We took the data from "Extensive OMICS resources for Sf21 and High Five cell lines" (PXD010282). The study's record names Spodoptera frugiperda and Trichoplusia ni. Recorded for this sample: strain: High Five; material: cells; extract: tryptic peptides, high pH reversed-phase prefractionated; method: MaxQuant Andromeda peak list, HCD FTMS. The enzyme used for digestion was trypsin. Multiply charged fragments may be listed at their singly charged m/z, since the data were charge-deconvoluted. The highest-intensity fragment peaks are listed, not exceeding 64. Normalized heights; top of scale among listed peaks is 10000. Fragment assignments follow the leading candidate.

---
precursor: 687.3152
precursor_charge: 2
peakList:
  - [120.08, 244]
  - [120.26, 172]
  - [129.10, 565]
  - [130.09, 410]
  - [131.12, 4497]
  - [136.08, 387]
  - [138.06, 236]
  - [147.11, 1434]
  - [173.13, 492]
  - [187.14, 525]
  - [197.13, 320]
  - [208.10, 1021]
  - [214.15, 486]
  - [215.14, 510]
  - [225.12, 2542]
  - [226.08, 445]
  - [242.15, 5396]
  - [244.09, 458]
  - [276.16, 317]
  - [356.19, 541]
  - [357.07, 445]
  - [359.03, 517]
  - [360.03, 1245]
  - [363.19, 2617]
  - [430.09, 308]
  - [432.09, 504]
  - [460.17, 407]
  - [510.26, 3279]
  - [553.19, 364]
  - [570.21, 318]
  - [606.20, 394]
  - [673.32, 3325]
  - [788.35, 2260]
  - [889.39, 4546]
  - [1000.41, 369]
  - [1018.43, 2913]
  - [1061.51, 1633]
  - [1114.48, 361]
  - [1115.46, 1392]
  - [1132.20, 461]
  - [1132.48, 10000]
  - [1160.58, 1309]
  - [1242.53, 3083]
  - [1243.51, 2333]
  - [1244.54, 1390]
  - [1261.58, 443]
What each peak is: y1 +K at 147.11, y2 +E at 276.16, y3 +S at 363.19, y4 +F at 510.26, y5 +Y at 673.32, y6 +D at 788.35, y7 +T at 889.39, y8 +E at 1018.43, y9 +N at 1132.48, b2 +LQ at 242.15, b3 +N at 356.19, y1-H2O at 129.10, y1-NH3 at 130.09, y9-H2O at 1114.48, y9-NH3 at 1115.46, y10-H2O at 1242.53, y10-NH3 at 1243.51, b2-NH3 at 225.12, a2 at 214.15, int. NE-H2O at 226.08, int. NE at 244.09, int. NETD at 460.17, F immonium at 120.08, Y immonium at 136.08
Peptide: LQNETDYFSEK
Estimated confidence: high, 99%
Other candidates: none
Chemical formula: C60H88N14O23
Monoisotopic mass: 1372.6147 Da
Precursor mass error: +0.9 ppm
Share of listed intensity explained: 74%
Bonds covered: 9 of 10
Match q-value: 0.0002
Neutral mass: 1372.616 Da